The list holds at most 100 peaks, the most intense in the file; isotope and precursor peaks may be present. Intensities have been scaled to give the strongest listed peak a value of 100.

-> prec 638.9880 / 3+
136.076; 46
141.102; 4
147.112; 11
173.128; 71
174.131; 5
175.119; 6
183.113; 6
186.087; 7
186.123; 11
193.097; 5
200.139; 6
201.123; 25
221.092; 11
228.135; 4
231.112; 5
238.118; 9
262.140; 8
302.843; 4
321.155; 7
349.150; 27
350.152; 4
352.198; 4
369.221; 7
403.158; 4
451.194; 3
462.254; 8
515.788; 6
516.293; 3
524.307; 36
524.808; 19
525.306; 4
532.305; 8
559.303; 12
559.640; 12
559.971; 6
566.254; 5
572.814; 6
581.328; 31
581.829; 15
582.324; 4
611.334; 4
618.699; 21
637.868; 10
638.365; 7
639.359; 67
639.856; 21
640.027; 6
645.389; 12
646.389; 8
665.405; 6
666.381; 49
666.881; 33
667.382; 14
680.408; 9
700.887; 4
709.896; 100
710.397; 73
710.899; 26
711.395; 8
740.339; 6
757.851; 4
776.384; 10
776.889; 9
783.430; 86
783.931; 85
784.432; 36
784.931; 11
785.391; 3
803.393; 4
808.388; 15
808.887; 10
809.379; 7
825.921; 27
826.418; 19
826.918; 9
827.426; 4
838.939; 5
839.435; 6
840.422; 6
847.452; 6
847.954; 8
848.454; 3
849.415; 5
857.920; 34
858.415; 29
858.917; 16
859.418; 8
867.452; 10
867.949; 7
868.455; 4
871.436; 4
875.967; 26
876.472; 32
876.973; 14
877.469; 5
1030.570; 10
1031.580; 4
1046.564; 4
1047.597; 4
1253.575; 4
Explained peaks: 147.112 = y(1), 262.140 = y(2), 462.254 = y(4), 740.339 = y(6), 757.851 = y(13)(2+), 808.388 = y(14)(2+), 857.920 = y(15)(2+), 201.123 = b(2), 776.384 = y(14)-CH4SO(2+), 825.921 = y(15)-CH4SO(2+), 849.415 = y(15)-NH3(2+), 183.113 = b(2)-H2O, 173.128 = a(2), 136.076 = immonium Y, 174.131 = a(2) isotope, 776.889 = y(14)-CH4SO(2+) isotope, 808.887 = y(14)(2+) isotope, 826.418 = y(15)-CH4SO(2+) isotope, 826.918 = y(15)-CH4SO(2+) 2nd isotope, 827.426 = y(15)-CH4SO(2+) 3rd isotope, 858.415 = y(15)(2+) isotope, 858.917 = y(15)(2+) 2nd isotope, 859.418 = y(15)(2+) 3rd isotope
Proposed peptides: {"TVVTVREGM[+15.9949]SVYDSLDK": "secure"}
Molecular formula: C81H135N21O30S | Theoretical neutral mass: 1913.9404 Da | Error: +0.9 ppm | Intensity explained: 25% | Bond coverage: 7 of 16 | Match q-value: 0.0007 | Source protein: Serine/threonine-protein kinase A-Raf (Araf, P04627) | Position in protein: 31-47 | Order taken from the database: T1-V2, V5-V11, Y12-D13, S14-L15
Looks chimeric with: YGQFSGLNPGGRPITPPR [z=3] - 175.119 = y(1), 221.092 = b(2), 349.150 = b(3), 369.221 = y(3), 680.408 = y(6), 1047.597 = y(10)

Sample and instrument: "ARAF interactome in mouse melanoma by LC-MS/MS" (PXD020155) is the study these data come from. Material from Mus musculus was analysed. Experimental condition: strain: NRAS-mutated mouse melanoma cells; material: cultured melanoma cells; medium: HAM F-12 with 10% fetal bovine serum; extract: anti-ARAF immunoprecipitation, on-bead tryptic digest. The proteins underwent trypsin digestion. Instrument: Q Exactive HF-X (fragmentation by HCD).